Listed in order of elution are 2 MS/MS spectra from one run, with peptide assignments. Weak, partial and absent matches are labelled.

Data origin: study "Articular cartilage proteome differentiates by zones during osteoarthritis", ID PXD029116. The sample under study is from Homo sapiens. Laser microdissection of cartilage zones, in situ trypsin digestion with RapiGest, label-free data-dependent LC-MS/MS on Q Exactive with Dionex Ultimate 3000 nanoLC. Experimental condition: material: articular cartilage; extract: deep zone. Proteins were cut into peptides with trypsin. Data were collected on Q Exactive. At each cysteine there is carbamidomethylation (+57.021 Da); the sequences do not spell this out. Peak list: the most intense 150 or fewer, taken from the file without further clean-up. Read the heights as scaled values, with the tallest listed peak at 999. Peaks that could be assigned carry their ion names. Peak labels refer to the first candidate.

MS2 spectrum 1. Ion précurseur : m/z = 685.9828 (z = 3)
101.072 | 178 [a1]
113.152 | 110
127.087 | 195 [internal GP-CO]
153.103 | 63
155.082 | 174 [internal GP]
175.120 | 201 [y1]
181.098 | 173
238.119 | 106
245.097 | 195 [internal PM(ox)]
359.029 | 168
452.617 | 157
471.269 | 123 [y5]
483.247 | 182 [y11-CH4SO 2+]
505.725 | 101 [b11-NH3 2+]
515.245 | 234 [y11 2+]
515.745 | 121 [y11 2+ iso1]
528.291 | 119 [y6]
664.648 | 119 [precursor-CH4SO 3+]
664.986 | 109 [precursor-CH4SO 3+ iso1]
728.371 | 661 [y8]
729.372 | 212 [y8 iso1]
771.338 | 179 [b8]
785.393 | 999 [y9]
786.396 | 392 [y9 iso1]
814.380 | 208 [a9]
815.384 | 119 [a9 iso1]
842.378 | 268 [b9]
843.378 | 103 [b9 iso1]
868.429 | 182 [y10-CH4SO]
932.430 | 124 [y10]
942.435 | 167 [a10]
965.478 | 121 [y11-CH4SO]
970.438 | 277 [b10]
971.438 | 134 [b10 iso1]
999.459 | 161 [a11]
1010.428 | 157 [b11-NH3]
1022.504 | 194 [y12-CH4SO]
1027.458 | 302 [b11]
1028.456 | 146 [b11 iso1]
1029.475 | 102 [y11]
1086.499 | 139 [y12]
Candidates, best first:
#1 QGDRGEAGAQGPM(ox)GP(ox)SGPAGAR, 0.25
#2 QGDRGEAGAQGP(ox)MGP(ox)SGPAGAR, 0.10

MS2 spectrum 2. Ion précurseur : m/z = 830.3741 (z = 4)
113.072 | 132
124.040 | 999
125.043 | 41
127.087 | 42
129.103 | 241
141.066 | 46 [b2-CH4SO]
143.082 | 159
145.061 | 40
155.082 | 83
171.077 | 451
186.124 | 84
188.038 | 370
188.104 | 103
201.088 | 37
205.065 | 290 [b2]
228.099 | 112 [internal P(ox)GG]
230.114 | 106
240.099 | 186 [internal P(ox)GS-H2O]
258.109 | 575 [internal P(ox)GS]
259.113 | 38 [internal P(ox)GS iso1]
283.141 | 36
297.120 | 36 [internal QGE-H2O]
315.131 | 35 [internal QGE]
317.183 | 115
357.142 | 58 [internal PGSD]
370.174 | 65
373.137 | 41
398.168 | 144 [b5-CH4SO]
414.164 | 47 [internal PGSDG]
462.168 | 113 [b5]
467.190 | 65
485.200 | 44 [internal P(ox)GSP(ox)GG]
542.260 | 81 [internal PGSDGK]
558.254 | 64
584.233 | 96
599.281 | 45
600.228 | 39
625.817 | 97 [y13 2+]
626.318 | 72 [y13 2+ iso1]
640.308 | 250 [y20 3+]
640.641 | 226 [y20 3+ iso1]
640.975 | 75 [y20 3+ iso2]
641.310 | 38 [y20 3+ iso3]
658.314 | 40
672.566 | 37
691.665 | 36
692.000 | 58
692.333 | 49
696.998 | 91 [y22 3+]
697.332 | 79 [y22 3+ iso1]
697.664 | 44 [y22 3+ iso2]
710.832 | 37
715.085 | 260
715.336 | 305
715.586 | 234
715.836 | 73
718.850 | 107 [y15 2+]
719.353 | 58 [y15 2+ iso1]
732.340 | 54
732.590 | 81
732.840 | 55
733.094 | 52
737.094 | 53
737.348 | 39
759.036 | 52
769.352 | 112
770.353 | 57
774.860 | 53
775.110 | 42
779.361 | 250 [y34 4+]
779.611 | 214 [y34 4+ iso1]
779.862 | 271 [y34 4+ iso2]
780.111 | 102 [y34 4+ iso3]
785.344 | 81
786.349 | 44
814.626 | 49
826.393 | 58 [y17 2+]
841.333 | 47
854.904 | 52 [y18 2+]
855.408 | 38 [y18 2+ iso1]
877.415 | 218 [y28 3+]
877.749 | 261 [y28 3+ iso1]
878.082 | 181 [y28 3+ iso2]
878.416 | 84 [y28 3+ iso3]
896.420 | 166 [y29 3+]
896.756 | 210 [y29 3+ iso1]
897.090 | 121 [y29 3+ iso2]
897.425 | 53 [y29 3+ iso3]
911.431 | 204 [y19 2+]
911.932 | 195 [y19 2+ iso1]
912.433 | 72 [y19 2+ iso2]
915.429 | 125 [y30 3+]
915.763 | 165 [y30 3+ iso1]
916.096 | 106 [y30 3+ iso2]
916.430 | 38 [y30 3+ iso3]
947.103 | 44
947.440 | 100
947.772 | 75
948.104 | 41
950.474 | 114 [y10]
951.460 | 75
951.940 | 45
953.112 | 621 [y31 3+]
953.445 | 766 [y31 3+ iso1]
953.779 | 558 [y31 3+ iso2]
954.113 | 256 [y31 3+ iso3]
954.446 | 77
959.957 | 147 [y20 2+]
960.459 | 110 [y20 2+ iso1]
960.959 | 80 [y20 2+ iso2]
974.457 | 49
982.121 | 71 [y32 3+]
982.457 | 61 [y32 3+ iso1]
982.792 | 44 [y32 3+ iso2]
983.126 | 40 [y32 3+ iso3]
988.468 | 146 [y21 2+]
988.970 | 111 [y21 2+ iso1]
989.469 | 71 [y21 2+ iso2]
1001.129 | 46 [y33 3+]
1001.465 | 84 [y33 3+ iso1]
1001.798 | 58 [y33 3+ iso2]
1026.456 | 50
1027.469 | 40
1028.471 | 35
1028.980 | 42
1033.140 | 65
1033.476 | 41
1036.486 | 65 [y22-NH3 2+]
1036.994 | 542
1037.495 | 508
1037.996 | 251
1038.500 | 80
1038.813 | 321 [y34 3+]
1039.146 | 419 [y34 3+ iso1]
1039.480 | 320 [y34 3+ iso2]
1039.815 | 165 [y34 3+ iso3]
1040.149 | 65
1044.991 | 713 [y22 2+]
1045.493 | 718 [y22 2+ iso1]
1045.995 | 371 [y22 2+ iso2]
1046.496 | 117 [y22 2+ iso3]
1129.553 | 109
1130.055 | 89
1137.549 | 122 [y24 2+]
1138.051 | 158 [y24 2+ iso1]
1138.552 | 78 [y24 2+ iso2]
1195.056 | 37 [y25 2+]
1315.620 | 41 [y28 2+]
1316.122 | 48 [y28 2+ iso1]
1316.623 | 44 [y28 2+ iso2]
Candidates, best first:
#1 GM(ox)P(ox)GSP(ox)GGPGSDGKP(ox)GPP(ox)GSQGESGRP(ox)GPP(ox)GPSGPR, 0.35
#2 GM(ox)P(ox)GSP(ox)GGP(ox)GSDGKPGPP(ox)GSQGESGRP(ox)GPP(ox)GPSGPR, 0.20
#3 GM(ox)P(ox)GSPGGP(ox)GSDGKP(ox)GPP(ox)GSQGESGRP(ox)GPP(ox)GPSGPR, 0.05